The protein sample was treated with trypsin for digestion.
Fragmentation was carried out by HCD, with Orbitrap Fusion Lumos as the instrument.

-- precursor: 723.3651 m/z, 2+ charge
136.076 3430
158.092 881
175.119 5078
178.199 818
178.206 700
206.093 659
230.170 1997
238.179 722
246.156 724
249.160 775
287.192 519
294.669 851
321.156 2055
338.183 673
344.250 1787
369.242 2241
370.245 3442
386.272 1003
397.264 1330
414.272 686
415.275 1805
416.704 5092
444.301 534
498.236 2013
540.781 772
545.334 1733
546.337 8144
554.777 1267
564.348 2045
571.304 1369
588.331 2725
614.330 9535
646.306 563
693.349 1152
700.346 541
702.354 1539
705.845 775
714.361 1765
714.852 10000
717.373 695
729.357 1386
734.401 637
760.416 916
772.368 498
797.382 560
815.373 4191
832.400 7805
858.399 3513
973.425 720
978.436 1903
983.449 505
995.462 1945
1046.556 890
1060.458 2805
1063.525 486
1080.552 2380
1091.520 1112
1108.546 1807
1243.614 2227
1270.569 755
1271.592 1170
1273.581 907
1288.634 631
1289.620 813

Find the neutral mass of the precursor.
It is 1444.716 Da, since (m/z − 1.00728) × 2 gives that value.

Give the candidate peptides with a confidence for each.
(+229.16)-RSDEDYLYR [secure, 99%]

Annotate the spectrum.
immonium Y 136.076 | y1-17 158.092 | y1 175.119 | cleaved tag 230.170 | y2-17 321.156 | y2 338.183 | b1 386.272 | b5^2 416.704 | b6^2 498.236 | b7^2 554.777 | b3-17 571.304 | b3 588.331 | y4 614.330 | b4-17 700.346 | precursor-18^2 714.361 | precursor-17^2 714.852 | b4 717.373 | y5 729.357 | b5-17 815.373 | b5 832.400 | y6 858.399 | y7 973.425 | b6-17 978.436 | b6 995.462 | y8 1060.458 | a7 1080.552 | b7-17 1091.520 | b7 1108.546

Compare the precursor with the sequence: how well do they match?
Error +0.5 ppm vs. calculated m/z 723.3648.

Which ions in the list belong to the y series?
y1, y2, y4, y5, y6, y7 and y8.